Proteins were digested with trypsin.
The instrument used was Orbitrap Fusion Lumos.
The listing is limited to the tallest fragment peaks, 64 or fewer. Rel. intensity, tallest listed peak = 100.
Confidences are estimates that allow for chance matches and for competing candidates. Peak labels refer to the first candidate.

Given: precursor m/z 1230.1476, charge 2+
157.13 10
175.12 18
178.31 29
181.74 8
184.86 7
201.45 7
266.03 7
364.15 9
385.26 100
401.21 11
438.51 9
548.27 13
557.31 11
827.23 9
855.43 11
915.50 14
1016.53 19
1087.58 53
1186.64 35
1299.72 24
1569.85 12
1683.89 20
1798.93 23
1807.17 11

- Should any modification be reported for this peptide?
  No, nothing to report.

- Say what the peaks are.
  157.13 is a2 | 175.12 is y1 | 364.15 is int(TDF) | 385.26 is y3 | 401.21 is b4 | 548.27 is b5 | 557.31 is y5 | 915.50 is y9 | 1016.53 is y10 | 1087.58 is y11 | 1186.64 is y12 | 1299.72 is y13 | 1569.85 is y16 | 1683.89 is y18 | 1798.93 is y19

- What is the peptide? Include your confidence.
  1. AITDFIDGGGNVLVATSSAIGDPIR	99%

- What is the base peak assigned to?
  m/z 385.26 corresponds to y3, i.e. the last 3 residues (PIR), charge 1+.

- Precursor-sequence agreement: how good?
  The expected m/z is 1230.1425, making the error +4.2 ppm.

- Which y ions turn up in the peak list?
  y1, y3, y5, y9, y10, y11, y12, y13, y16, y18 and y19.

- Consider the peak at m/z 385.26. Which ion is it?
  m/z 385.26 is due to y3, that is, the last 3 residues (PIR), charge 1+.